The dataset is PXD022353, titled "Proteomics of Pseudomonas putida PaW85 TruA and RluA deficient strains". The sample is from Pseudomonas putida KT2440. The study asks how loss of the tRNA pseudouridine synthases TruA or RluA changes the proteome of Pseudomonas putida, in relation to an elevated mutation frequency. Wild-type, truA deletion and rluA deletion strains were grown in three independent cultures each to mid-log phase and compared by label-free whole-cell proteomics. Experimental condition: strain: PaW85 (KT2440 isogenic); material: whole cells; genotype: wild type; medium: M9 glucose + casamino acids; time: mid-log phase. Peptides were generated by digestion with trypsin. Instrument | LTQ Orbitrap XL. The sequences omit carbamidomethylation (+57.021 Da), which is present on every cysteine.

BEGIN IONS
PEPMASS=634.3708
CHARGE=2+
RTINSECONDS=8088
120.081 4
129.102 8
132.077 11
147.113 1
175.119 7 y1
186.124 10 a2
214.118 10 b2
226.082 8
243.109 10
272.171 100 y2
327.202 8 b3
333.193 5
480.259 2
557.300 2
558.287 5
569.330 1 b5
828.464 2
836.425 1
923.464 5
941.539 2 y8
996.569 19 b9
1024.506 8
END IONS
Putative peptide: NVLLELAKDPR
Probability correct: 99%
Modifications: none; Formula: C56H98N16O17; Error: -2.0 ppm; Intensity explained: 68%; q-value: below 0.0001; Protein: Small-conductance mechanosensitive channel (PP_1353, Q88N63); Position in protein: 202-212; Organism: Pseudomonas putida; Neutral mass: 1266.727 Da
Probable co-eluting peptide: NQTSGGELFWK (2+, m/z 633.81): 147.113 is y1, 243.109 is b2, 333.193 is y2, 480.259 is y3, 836.425 is y7, 923.464 is y8, 1024.506 is y9